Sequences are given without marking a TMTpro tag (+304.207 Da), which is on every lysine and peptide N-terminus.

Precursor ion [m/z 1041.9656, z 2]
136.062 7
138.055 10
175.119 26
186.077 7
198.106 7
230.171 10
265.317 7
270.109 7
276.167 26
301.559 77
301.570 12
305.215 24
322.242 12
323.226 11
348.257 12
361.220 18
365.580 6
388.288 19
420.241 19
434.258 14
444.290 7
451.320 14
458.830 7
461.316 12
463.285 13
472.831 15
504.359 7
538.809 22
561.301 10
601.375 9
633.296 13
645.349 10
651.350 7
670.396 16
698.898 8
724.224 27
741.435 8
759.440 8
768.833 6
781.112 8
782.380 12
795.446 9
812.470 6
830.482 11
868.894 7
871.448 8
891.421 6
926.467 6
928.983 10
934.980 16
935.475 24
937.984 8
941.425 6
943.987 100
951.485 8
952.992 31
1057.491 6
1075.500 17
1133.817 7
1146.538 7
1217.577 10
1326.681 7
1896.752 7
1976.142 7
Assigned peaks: 175.119 y1, 305.215 intact tag, 361.220 y3, 1075.500 y11, 461.316 b1, 561.301 y5, 1217.577 y13, 601.375 b3-H3PO4, 1146.538 y12, 504.359 a2, 1057.491 y11-H2O, 891.421 y9
ID: RAS(+79.97)S(+79.97)AAPSGSGEAESVR - 65% or RAS(+79.97)SAAPS(+79.97)GSGEAESVR - 15% or RASS(+79.97)AAPS(+79.97)GSGEAESVR - 5%

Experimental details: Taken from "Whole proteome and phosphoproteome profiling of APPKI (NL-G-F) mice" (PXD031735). Sample species: Mus musculus. Recorded for this sample: material: brain. Proteolytic enzyme: trypsin. Fragment spectra were generated by HCD and measured on Q Exactive HF.